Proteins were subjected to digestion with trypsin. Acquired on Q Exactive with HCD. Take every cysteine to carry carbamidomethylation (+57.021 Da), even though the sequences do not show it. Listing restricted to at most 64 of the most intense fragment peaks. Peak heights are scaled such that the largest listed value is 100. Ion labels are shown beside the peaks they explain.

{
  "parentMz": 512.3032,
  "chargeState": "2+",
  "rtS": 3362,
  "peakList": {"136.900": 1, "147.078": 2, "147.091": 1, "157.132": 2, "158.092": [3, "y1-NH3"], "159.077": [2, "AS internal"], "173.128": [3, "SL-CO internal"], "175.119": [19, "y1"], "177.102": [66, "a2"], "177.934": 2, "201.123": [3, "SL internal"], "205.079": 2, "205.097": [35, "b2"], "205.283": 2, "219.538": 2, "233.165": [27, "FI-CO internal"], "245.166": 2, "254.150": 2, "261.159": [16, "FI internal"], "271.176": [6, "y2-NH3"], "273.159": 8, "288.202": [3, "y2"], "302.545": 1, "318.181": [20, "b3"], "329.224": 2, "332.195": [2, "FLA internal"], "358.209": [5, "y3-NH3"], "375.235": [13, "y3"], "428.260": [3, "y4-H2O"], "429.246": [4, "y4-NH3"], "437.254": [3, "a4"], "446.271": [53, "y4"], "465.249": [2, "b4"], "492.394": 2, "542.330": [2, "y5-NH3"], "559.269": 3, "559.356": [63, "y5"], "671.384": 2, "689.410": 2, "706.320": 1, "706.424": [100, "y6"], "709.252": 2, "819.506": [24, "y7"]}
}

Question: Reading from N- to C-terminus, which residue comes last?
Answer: Arginine [R].

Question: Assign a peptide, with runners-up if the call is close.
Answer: GFIFLASLR - 99%